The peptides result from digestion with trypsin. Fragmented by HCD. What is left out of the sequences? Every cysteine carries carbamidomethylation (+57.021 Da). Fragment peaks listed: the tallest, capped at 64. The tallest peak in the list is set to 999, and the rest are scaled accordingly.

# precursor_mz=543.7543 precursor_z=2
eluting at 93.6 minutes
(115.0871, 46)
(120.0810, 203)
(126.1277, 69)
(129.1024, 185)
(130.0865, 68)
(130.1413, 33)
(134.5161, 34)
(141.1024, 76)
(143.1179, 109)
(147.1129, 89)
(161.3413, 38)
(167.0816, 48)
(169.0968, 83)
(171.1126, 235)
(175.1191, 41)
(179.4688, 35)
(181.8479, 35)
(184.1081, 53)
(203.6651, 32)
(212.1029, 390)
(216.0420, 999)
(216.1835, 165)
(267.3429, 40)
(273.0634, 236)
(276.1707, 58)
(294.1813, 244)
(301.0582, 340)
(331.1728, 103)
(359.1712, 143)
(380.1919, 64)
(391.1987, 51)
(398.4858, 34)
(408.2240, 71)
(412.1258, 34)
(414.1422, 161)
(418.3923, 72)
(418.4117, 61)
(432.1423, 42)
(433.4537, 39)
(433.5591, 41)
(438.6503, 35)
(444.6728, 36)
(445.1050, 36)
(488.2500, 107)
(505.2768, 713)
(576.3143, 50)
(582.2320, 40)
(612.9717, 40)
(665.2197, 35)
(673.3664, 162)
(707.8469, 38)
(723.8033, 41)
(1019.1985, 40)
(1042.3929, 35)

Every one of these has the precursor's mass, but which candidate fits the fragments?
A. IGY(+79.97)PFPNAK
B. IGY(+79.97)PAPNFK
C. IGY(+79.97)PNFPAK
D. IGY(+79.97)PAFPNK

B - IGY(+79.97)PAPNFK. The counts of b and y ions that match are 5 for A, 9 for B, 5 for C and 7 for D.

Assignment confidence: 99%
Peak labels: Imm-Y(ph) 216.0420 | y4 505.2768 | y2 294.1813 | b2 171.1126 | Imm-F 120.0810 | y1-H2O 129.1024 | y6 673.3664 | b3 414.1422 | int(PNF) 359.1712 | a2 143.1179 | y4-NH3 488.2500 | y1 147.1129 | y3 408.2240 | y1-NH3 130.0865 | int(PAPN) 380.1919 | y2-H2O 276.1707 | y3-NH3 391.1987 | y5 576.3143 | b5 582.2320 | int(Y(+79.97)PA) 412.1258